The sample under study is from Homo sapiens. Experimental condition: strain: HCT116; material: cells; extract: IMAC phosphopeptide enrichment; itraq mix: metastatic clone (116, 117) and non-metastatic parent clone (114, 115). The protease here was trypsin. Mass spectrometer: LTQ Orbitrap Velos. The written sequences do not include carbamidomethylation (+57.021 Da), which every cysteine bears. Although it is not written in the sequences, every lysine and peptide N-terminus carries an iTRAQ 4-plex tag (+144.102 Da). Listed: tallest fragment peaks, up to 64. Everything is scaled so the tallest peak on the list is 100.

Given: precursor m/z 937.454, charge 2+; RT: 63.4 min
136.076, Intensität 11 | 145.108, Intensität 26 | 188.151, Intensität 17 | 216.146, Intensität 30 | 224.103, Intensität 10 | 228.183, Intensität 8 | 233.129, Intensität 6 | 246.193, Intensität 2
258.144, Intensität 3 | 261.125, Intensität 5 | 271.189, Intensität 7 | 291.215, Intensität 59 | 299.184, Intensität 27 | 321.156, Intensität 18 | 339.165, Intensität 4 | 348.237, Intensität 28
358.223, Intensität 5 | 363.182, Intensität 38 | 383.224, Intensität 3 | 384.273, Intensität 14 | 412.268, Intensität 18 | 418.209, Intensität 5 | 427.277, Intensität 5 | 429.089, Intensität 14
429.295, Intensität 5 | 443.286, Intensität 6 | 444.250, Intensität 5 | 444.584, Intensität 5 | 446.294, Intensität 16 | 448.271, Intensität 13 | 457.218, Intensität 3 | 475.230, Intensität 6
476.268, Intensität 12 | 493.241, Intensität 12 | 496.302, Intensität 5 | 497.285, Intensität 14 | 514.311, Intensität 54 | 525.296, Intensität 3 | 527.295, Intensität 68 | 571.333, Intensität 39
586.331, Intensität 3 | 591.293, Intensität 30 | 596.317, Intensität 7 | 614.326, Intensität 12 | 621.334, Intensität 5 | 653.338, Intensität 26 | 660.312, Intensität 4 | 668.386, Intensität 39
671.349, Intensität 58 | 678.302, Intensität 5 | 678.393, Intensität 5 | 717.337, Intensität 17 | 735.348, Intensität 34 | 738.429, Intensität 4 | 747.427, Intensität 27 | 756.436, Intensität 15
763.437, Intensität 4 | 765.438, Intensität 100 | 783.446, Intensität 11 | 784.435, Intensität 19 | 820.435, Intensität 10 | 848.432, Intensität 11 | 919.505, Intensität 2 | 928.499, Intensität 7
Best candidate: AM[+15.9949]LDSGIYPPGS[+79.9663]PGK, 0.99
Mods: oxidation on M2 and phosphorylation on S12 | Molecular formula: C74[13C]6H129N18[15N]2O27PS | Matched intensity: 74% | Source protein: SNARE-associated protein Snapin (SNAPIN, O95295) | Location: 122-136 | Species: Homo sapiens | Order not fixed by the main ion series: S5-G6, Y8-P13
Explained peaks: 291.215 y1; 348.237 y2; 216.146 b1; 363.182 b2; 476.268 b3; 591.293 b4; 735.348 b6; 848.432 b7; 427.277 y3-H2O; 514.311 y4-H3PO4; 571.333 y5-H3PO4; 668.386 y6-H3PO4; 765.438 y7-H3PO4; 383.224 y7-H3PO4++; 928.499 y8-H3PO4; 299.184 b2-CH4SO; 412.268 b3-CH4SO; 527.295 b4-CH4SO; 614.326 b5-CH4SO; 660.312 b5-H2O; 671.349 b6-CH4SO; 717.337 b6-H2O; 784.435 b7-CH4SO; 188.151 a1; 448.271 a3; 820.435 a7; 258.144 internal SGI; 261.125 internal M[+15.9949]L; 136.076 Y immonium; 145.108 cleaved tag